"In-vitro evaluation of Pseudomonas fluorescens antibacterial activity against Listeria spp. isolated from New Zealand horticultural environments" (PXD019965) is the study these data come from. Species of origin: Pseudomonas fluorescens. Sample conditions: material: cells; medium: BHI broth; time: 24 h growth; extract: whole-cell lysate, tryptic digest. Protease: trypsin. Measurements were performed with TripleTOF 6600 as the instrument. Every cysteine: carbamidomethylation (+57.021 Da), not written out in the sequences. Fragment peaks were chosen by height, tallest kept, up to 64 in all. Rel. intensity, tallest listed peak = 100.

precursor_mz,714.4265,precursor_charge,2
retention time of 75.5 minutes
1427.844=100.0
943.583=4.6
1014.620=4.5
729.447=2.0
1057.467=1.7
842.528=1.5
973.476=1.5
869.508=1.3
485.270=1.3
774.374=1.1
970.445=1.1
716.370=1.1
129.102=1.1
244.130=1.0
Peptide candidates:
1) GIDKATIAVVAELK (0.90)
PTMs: none
Chemical formula: C64H114N16O20
Calculated mass: 1426.8395 Da
Matched intensity: 94%
Backbone bonds with an ion: 5 of 13
Measured neutral mass: 1426.838 Da
Order taken from the database: G1-K4, A8-V9, V10-K14
Annotated peaks: y1-H2O at 129.102; b5 at 485.270; y7 at 729.447; y8 at 842.528; b9 at 869.508; y9 at 943.583; y10 at 1014.620; precursor at 1427.844